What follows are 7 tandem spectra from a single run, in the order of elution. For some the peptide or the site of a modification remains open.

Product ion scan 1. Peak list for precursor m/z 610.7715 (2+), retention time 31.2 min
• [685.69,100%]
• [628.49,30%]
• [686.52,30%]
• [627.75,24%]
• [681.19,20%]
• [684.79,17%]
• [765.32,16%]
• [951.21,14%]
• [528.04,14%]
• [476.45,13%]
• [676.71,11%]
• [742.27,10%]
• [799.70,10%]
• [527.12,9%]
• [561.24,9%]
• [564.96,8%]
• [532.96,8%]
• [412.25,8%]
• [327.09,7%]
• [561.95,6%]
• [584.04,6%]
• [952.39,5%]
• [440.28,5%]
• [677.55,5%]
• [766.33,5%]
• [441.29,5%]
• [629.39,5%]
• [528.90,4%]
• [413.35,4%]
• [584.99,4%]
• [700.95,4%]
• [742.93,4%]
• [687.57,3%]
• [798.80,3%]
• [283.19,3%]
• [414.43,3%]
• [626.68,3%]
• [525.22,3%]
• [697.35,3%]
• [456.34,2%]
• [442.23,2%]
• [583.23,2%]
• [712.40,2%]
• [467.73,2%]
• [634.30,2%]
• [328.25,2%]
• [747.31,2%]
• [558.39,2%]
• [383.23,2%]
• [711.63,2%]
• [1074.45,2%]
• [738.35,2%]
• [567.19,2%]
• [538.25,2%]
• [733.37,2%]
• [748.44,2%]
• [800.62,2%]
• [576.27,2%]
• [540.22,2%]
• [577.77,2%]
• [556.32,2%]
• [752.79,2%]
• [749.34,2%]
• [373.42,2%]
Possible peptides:
1) VGIWHCGSCMK | 90%
Protein's organism: Homo sapiens
Marked peaks:
383.23  y7^2
456.34  b4
476.45  y8^2
525.22  y5
532.96  y9^2
561.24  y10^2
628.49  y6
629.39  y6 M+1
747.31  y7-H2O
765.32  y7
766.33  y7 M+1
951.21  y8
952.39  y8 M+1
1074.45  b10

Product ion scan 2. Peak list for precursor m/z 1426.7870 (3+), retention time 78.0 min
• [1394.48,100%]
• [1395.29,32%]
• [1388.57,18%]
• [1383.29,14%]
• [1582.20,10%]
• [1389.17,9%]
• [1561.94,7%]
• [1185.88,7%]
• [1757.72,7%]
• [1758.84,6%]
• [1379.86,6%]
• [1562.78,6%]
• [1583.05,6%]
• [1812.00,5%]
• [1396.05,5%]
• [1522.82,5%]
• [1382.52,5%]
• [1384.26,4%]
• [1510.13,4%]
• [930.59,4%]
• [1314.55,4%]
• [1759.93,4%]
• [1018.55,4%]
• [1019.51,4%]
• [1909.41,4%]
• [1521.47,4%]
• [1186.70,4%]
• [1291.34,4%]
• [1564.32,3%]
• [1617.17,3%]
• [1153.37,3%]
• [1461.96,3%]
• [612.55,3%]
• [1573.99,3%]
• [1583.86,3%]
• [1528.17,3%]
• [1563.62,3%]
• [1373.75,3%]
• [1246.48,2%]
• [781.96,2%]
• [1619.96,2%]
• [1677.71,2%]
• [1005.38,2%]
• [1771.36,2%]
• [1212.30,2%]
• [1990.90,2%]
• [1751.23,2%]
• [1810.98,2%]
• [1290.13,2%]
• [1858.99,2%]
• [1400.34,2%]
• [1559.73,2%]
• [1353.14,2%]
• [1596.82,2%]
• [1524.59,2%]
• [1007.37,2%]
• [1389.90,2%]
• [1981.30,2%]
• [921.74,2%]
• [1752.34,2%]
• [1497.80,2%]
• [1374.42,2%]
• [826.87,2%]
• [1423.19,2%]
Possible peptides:
1) RLGSLLPVLSPTSLPS(+79.97)PLPATLETPVPAFLKNQEFLQAR | 35%
2) RLGSLLPVLS(+79.97)PTSLPSPLPATLETPVPAFLKNQEFLQAR | 35%
3) none of these | 30%
The peaks do not settle the modification site.
Marked peaks under the best match:
1185.88  y21^2
1212.30  b24-H3PO4^2
1373.75  y25-H3PO4^2
1394.48  prec-H3PO4^3
1522.82  y27^2
1561.94  y13
1562.78  y13 M+1

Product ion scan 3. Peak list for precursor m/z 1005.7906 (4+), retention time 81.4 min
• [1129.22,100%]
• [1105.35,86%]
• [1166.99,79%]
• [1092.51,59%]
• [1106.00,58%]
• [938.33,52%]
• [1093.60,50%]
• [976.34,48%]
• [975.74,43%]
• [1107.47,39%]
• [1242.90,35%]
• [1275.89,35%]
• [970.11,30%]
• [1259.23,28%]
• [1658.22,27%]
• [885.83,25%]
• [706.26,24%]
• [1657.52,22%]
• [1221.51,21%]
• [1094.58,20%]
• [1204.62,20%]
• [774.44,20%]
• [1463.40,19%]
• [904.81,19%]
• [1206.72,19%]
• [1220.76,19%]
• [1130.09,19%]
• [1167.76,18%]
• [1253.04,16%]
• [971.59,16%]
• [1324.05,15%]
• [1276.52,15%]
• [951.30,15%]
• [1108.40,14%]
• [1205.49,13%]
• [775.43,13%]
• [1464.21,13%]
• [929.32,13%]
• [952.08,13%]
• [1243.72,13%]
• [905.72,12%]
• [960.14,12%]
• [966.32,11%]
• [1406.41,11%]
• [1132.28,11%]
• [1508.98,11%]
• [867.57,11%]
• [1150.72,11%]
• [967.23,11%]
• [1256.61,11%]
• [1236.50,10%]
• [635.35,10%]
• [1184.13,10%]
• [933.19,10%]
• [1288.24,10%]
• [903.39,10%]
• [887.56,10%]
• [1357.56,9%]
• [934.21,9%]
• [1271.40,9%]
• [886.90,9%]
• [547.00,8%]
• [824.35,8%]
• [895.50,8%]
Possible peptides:
1) GHVDILAPTVQELAALEKEAQTSFLHLGYLPNQLFR as its M+1 isotope | 90%
Modified residues: none; Share of listed intensity explained: 38%; Protein's organism: Homo sapiens
Marked peaks:
635.35  b6
706.26  b7
774.44  y6
887.56  y7
971.59  b27^3
1105.35  y29^3
1107.47  y9
1108.40  y9 M+1
1129.22  y30^3
1166.99  y31^3
1204.62  y32^3
1220.76  y10
1242.90  y33^3
1253.04  y21^2
1288.24  y22^2
1324.05  y23^2
1357.56  y11
1508.98  y26^2
1657.52  y29^2

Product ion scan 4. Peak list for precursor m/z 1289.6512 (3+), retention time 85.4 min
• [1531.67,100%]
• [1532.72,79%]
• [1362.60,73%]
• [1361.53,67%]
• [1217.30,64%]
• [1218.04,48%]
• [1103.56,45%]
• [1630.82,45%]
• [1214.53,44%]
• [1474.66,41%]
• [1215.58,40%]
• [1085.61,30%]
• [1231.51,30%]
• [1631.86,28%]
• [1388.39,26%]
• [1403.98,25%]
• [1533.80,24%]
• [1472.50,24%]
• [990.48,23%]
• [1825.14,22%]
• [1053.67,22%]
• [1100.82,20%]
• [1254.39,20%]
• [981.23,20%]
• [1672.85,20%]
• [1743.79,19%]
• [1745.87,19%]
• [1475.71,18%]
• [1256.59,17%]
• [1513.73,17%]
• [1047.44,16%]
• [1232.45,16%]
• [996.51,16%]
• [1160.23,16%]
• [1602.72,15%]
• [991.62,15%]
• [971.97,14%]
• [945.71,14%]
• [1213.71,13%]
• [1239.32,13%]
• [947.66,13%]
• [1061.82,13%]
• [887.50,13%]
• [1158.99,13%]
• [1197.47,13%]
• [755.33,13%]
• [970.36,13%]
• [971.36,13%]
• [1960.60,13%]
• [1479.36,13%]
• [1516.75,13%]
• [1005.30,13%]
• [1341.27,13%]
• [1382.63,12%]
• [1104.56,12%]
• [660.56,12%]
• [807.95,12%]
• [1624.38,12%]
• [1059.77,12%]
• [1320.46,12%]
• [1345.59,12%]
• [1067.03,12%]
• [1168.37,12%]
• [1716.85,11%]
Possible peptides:
1) TDLRFQSAAIGALQEASEAYLVGLFEDTNLCAIHAK as its M+1 isotope | 65%
2) TDLRFQSAAIGALQEASEAYLVGLFEDTN[+0.9840]LCAIHAK | 10%
3) TDLRFQSAAIGALQ[+0.9840]EASEAYLVGLFEDTNLCAIHAK | 5%
4) none of these | 20%
Protein's organism: Homo sapiens
Marked peaks under the best match:
755.33  y7
970.36  y9
971.97  b19-NH3^2 or b19-H2O^2
990.48  b9
991.62  b9 M+1
1085.61  y10
1103.56  b10
1104.56  b10 M+1
1168.37  b22^2
1197.47  y11-NH3 or y22^2
1214.53  y11
1215.58  y11 M+1
1217.30  y34^3 or b34^3
1231.51  b12
1232.45  b12 M+1
1361.53  y12
1474.66  y13
1475.71  y13 M+1
1513.73  y14-H2O
1531.67  y14
1532.72  y14 M+1
1630.82  y15
1631.86  y15 M+1
1672.85  b16
1743.79  y16
1825.14  b34^2

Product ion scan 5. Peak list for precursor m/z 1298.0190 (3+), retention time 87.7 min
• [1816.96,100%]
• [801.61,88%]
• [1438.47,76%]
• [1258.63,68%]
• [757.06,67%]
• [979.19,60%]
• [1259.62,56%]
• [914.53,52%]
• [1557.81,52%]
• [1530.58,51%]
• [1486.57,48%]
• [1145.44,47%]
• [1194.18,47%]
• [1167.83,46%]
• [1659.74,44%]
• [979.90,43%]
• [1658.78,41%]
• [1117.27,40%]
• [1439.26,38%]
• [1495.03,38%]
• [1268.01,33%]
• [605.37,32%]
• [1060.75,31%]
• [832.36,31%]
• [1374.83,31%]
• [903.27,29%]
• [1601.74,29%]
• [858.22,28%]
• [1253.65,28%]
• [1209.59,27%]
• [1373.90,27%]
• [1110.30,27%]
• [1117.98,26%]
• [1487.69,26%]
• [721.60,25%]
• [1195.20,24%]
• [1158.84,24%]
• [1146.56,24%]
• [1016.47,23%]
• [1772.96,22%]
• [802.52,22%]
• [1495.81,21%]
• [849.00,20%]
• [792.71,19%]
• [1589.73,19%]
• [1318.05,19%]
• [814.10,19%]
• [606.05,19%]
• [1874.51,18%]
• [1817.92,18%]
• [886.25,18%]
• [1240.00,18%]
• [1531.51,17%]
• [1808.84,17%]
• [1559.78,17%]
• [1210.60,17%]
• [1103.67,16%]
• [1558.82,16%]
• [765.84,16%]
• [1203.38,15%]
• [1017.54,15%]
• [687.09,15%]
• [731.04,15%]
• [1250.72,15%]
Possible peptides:
1) TTSHGRVGATAAVYSAAILEYLTAEVLELAGNASKDLK as its M+1 isotope | 65%
2) TTSHGRVGATAAVYSAAILEYLTAEVLELAGN(+0.98)ASKDLK | 15%
3) none of these | 20%
Marked peaks under the best match:
605.37  b13^2
687.09  b14^2
765.84  b16^2
801.61  b17^2
832.36  y8
858.22  b18^2
886.25  y9-NH3 or y17^2
903.27  y9
914.53  b19^2
979.19  b20^2
1016.47  y10
1017.54  y10 M+1
1060.75  b21^2
1110.30  b12
1117.27  b22^2
1145.44  y11
1146.56  y11 M+1
1167.83  b23^2
1194.18  b24-H2O^2
1203.38  b24^2
1209.59  b13
1210.60  b13 M+1
1258.63  y12
1259.62  y12 M+1
1268.01  b25^2
1373.90  b27^2
1438.47  b28^2
1486.57  y14
1487.69  y14 M+1
1495.03  b29^2
1530.58  b16 or b30^2
1557.81  y15
1601.74  b17
1658.78  y16
1659.74  y16 M+1

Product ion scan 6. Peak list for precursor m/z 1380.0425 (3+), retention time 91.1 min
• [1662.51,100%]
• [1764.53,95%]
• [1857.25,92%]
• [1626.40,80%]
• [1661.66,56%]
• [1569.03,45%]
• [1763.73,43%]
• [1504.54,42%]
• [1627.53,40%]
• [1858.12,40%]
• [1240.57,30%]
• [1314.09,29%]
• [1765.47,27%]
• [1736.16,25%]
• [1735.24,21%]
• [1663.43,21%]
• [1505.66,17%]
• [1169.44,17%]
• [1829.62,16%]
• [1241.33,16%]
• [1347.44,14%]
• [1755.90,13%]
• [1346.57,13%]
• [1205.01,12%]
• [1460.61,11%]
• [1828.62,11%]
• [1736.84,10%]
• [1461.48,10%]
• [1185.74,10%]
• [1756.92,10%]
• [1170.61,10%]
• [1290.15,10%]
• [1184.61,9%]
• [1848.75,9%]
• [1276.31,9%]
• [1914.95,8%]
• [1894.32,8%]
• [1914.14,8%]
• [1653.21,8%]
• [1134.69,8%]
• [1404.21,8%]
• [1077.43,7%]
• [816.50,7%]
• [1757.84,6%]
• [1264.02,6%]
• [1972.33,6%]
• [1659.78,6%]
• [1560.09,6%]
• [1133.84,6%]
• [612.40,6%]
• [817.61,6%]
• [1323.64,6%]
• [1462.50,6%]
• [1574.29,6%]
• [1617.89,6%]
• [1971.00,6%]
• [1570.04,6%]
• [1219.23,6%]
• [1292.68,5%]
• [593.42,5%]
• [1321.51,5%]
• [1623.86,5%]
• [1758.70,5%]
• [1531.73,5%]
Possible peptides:
1) AQLLGEGFADESLDLVAAALFLHPEPFTPPSSPQ(+0.98)VGFLR | 85%
2) none of these | 15%
Modified residues: deamidation on Q34; Error: -1.0 ppm; Share of listed intensity explained: 49%; Protein's organism: Homo sapiens
Marked peaks:
593.42  y11^2
612.40  b6
816.50  b8
1077.43  y19^2
1169.44  y21^2
1185.74  y11
1205.01  y22^2
1240.57  y23^2 or b24^2
1276.31  y36^3
1290.15  y24^2
1314.09  y37^3
1346.57  y25^2
1404.21  y26^2
1460.61  y27^2
1504.54  y28^2
1531.73  a15
1569.03  y29^2
1574.29  b30^2
1626.40  y30^2
1659.78  y15
1661.66  b32^2 or y31^2
1735.24  y32^2
1763.73  y33^2
1828.62  y34^2
1857.25  y35^2

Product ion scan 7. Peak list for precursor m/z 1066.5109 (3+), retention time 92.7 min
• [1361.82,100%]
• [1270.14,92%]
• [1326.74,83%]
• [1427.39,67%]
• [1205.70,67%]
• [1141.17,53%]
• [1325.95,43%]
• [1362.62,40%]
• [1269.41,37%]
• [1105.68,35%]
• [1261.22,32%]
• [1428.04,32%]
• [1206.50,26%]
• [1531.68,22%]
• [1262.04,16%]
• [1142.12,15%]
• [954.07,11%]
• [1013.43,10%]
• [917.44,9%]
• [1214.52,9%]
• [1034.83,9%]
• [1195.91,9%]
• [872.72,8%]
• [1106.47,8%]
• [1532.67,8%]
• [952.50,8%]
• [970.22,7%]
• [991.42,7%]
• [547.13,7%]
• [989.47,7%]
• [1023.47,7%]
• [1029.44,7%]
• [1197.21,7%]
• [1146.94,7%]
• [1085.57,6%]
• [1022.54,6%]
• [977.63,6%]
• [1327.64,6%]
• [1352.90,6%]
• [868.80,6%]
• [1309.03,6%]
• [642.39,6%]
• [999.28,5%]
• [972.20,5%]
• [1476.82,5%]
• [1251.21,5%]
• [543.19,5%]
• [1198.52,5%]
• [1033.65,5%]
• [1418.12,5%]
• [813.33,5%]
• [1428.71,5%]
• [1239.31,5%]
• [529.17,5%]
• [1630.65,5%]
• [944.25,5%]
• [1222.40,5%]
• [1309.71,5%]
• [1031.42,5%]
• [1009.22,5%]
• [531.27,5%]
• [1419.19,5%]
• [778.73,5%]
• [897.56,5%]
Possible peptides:
1) SSAVMALQEACEAYLVGLFEDTNLCAIHAK | 90%
Protein's organism: Homo sapiens
Marked peaks:
529.17  b6-H2O
547.13  b6
872.72  y16^2
917.44  b9
952.50  y9-H2O
954.07  y17^2
989.47  y18^2
1085.57  y10
1105.68  y20^2
1141.17  y21^2
1205.70  y22^2
1214.52  y11
1269.41  y23^2
1325.95  y24^2
1361.82  y25^2 or y12
1427.39  y26^2
1476.82  y27^2
1531.68  y14
1532.67  y14 M+1
1630.65  y15

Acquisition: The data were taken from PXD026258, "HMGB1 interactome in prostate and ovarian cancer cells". The specimen is from Homo sapiens. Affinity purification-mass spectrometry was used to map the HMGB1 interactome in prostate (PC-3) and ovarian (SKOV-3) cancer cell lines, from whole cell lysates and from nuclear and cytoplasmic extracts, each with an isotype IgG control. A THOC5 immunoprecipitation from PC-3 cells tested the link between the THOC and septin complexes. The sample: material: cancer cells. Digestion of the proteins employed trypsin. Instrument used: LTQ Orbitrap Velos. Fragmentation used: CID. Fragment m/z values are accurate only to about 0.5.